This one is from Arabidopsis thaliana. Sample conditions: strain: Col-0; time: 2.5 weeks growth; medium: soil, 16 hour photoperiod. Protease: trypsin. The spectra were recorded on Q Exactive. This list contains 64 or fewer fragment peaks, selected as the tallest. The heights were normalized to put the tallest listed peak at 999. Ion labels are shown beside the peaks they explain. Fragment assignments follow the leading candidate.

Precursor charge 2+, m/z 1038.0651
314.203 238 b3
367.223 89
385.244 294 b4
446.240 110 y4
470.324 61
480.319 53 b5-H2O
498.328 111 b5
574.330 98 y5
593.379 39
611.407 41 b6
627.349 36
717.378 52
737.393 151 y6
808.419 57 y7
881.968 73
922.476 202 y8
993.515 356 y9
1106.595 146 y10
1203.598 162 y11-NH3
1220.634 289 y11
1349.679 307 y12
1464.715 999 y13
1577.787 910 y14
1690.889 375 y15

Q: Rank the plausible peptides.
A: SLLALLDENIANAYKGNQK, near certain, 99%